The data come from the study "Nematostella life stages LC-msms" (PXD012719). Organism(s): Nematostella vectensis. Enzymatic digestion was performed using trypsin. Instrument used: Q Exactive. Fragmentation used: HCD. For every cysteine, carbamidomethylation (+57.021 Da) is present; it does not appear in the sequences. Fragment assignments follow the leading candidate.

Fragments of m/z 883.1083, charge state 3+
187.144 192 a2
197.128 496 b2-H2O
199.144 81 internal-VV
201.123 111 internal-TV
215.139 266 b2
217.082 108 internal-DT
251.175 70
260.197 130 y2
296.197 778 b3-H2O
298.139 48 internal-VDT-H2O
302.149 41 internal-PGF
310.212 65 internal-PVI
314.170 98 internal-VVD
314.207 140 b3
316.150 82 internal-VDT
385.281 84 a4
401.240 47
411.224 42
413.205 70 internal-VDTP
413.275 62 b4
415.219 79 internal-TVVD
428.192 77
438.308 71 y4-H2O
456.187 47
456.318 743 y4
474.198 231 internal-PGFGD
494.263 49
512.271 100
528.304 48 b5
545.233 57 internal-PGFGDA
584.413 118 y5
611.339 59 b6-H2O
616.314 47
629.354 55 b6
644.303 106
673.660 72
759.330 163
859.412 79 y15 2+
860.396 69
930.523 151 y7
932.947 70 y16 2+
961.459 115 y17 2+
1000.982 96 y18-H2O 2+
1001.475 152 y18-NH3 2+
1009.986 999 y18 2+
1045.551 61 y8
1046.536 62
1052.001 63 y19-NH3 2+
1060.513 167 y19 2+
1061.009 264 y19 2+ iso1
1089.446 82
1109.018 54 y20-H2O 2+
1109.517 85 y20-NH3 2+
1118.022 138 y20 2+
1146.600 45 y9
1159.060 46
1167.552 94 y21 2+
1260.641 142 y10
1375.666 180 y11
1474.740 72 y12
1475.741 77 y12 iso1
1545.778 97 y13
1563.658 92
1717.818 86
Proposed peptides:
#1 LTVVDTPGFGDAVDNTDCWKPVIK | confident
Modified residues: only the fixed ones
Chemical formula: C118H183N29O38S
Mass error: +1.2 ppm
Cleavages seen: 18 of 23
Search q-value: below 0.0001
Source protein: Septin (NEMVEDRAFT_v1g172695, A7SP25)
Taxon: Nematostella vectensis
Observed mass: 2646.303 Da